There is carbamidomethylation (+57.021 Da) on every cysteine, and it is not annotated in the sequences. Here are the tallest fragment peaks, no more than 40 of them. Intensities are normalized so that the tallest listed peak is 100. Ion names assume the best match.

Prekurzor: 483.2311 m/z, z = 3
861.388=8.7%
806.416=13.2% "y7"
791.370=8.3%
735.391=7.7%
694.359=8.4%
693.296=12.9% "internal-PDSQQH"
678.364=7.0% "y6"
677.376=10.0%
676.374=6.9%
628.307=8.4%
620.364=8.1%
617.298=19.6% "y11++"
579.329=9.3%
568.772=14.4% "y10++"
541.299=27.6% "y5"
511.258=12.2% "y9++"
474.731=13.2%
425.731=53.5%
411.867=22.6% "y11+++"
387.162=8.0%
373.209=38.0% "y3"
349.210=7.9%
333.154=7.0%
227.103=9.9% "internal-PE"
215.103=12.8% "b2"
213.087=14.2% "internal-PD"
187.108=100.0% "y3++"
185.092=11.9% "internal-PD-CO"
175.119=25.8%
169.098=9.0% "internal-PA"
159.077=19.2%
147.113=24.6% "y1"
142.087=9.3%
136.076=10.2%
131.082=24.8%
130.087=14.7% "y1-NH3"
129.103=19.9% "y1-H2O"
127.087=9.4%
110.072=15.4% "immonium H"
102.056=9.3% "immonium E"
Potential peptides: {"DVPDSQQHPAPEK": 0.99}
Calculated mass: 1446.6739 Da
Share of listed intensity explained: 61%
From protein: Bromodomain-containing protein 4 (BRD4, O60885)
Position in protein: 334-346
Measured neutral mass: 1446.671 Da
Residues the ladder does not order: D1-V2, S5-Q6, P9-A10, P11-E12

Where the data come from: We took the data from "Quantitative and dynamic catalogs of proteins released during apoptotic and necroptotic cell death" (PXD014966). The material is from Homo sapiens. Urea denaturation and sonication, DTT reduction, iodoacetamide alkylation, LysC/trypsin overnight digestion, C18 StageTip cleanup; label-free LC-MS/MS on Orbitrap instruments. Conditions of this sample: time: 7 h; method: label-free. Digestion enzyme: trypsin. Fragmentation: HCD.